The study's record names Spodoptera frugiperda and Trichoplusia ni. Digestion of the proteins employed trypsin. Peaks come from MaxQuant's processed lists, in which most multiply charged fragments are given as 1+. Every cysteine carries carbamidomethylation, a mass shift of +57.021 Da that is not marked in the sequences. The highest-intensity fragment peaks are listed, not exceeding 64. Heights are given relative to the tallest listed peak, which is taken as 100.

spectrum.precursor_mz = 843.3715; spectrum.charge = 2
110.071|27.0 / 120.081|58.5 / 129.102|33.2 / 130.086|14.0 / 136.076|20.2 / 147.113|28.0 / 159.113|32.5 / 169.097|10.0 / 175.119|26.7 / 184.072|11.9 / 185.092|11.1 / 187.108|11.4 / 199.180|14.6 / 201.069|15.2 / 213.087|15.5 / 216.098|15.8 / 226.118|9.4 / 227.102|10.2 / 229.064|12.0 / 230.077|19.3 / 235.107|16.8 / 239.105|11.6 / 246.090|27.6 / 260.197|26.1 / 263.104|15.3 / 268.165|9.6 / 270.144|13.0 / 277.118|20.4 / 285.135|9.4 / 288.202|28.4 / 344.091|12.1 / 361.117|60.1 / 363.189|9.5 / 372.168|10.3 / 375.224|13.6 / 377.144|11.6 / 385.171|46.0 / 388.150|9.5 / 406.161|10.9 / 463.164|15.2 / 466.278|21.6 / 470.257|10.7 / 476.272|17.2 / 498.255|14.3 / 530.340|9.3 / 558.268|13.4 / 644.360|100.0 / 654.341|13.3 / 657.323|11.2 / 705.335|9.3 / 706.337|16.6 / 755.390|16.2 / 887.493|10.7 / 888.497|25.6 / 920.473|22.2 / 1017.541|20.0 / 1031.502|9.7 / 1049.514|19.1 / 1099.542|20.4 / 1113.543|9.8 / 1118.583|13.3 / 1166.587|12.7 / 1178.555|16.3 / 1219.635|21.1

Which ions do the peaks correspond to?
y_1 +K (147.113), y_2 +L (260.197), y_3 +D (375.224), y_4 +T (476.272), y_6 +PA (644.360), y_8 +FE (920.473), y_9 +E (1049.514), y_10 +E (1178.555), b_2 +MN (246.090), b_3 +D (361.117), y_1-H2O (129.102), y_1-NH3 (130.086), y_7-H2O (755.390), y_9-H2O (1031.502), b_2-NH3 (229.064), b_3-NH3 (344.091), internal PAT (270.144), internal NDF (377.144), internal PATD (385.171), internal FEE-H2O (388.150), internal FEE (406.161), internal PATDL (498.255), imm. F (120.081)

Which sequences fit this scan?
MNDFEEFEPATDLK 0.99

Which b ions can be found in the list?
b2 and b3.

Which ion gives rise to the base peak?
The annotation at m/z 644.360 is y_6, which stands for the last 6 residues (PATDLK), charge 1+.